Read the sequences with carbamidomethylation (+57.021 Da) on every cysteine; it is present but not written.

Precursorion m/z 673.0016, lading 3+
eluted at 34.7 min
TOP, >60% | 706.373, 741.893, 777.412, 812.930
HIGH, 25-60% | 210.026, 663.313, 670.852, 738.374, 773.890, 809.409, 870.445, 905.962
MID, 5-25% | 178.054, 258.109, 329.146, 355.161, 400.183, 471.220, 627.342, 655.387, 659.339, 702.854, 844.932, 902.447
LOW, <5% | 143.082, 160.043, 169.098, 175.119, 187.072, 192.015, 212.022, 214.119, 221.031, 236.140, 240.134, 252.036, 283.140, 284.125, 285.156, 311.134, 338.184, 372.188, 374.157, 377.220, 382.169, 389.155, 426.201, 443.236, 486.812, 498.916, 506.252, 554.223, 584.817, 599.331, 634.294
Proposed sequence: AAADAAAASGGQGM[Oxidation]AQLVRER (0.90)
Modifications: oxidation on M14
Theoretical neutral mass: 2015.9807 Da
Precursor mass error: +1.1 ppm
Bond coverage: 9 of 20
Protein: Phospholipid/glycerol acyltransferase domain-containing protein (CHLRE_17g707300v5, A0A2K3CPD5)
Protein's organism: Chlamydomonas reinhardtii
Interpreted peaks: 143.08 = b2, 175.12 = y1, 214.12 = b3, 258.11 = int. AAD, 285.16 = int. AAAA, 311.13 = b4-H2O, 329.15 = b4, 372.19 = a5, 382.17 = b5-H2O, 400.18 = b5, 443.24 = y3-NH3, 471.22 = b6, 627.34 = y12-CH4SO^2, 655.39 = y5-NH3, 659.34 = y12^2, 670.85 = y13-CH4SO^2, 702.85 = y13^2, 706.37 = y14-CH4SO^2, 738.37 = y14^2, 741.89 = y15-CH4SO^2, 773.89 = y15^2, 777.41 = y16-CH4SO^2, 809.41 = y16^2, 812.93 = y17-CH4SO^2, 844.93 = y17^2, 870.45 = y18-CH4SO^2, 902.45 = y18^2

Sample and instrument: Source species: Chlamydomonas reinhardtii. Recorded for this sample: material: isolated lipid droplets; treatment: nitrogen starvation; genotype: wild type. The proteins were cleaved with trypsin. Run on Q Exactive HF.